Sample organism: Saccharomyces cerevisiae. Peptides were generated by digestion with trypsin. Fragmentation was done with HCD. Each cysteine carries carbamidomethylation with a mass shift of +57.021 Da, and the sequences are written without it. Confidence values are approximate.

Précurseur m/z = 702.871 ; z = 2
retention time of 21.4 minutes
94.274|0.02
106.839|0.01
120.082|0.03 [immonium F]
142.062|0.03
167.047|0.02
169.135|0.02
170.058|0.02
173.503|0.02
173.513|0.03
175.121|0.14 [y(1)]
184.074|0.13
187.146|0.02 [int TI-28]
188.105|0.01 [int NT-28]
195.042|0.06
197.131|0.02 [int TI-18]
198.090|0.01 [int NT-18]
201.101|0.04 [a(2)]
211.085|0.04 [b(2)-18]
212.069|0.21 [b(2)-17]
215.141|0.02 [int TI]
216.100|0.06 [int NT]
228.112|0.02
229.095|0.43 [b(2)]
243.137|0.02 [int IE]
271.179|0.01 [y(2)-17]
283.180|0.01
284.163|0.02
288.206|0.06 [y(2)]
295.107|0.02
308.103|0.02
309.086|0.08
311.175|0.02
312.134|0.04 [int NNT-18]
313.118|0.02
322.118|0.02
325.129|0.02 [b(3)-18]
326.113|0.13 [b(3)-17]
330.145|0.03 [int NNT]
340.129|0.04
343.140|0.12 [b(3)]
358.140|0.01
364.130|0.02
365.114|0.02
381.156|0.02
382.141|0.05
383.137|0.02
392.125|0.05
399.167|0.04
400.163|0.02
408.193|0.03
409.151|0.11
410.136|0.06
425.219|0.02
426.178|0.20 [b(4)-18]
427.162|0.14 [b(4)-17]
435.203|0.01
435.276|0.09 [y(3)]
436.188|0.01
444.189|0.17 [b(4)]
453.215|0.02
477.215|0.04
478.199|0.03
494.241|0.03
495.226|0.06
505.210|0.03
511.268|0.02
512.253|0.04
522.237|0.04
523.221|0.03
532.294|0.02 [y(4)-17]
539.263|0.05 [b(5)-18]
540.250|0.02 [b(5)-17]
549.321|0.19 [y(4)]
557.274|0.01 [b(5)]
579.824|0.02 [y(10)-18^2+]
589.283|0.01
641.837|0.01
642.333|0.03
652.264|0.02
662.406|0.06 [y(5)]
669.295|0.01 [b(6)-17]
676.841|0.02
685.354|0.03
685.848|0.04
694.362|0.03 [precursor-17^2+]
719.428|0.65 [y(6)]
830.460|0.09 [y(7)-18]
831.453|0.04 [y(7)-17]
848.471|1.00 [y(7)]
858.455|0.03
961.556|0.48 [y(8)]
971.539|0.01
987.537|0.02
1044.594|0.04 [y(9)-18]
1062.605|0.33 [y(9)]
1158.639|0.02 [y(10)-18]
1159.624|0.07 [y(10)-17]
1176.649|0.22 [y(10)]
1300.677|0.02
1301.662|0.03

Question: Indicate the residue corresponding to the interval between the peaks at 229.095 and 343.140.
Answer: Observed difference: 114.045. Matching residue: asparagine (N). Residue mass: 114.043.

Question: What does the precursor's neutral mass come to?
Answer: From (m/z − 1.00728) × 2 we get 1403.727 Da.

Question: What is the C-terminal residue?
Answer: Arginine, i.e. R.

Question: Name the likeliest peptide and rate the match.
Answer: NNNTIEGLNFIR (very strong)

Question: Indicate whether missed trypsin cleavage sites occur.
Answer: Count: 0.